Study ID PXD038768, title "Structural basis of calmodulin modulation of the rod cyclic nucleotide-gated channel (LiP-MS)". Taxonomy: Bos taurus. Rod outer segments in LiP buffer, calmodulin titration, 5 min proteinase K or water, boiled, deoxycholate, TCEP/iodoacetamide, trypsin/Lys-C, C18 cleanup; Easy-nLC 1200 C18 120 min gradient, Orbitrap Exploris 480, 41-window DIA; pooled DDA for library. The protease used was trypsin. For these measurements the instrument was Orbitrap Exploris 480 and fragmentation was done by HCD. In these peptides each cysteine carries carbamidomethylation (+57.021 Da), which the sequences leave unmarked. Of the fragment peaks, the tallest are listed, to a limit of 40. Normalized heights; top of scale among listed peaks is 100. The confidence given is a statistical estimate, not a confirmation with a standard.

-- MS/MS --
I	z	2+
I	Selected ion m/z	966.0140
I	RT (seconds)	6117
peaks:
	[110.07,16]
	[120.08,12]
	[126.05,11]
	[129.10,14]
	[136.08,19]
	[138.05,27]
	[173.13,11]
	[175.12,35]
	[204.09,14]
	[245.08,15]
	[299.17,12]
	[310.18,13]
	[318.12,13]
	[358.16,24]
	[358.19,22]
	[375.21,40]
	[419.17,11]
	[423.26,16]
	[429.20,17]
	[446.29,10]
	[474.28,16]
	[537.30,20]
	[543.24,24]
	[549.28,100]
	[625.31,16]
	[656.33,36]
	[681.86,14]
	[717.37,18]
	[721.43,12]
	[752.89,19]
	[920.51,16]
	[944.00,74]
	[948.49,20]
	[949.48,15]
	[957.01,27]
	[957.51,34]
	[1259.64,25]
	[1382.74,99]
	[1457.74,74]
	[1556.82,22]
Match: AFRVPTPNVSVVDLTCR 90%
Modified residues: only the fixed ones | Chemical formula: C84H139N25O25S | Calculated mass: 1930.0095 Da | Intensity explained: 54% | Backbone bonds with an ion: 6 of 16 | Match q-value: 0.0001 | Precursor neutral mass: 1930.013 Da | Order taken from the database: A1-R3, P5-T6, P7-V9, S10-D13, L14-C16
Labelled peaks: 120.08 [imm F] | 175.12 [y1] | 318.12 [y2-NH3] | 358.19 [b3-NH3] | 375.21 [b3] | 419.17 [y3-NH3] | 446.29 [a4] | 474.28 [b4] | 549.28 [y4] | 949.48 [y8] | 957.01 [precursor-H2O^2] | 957.51 [precursor-NH3^2] | 1259.64 [y11] | 1382.74 [b13] | 1457.74 [y13] | 1556.82 [y14]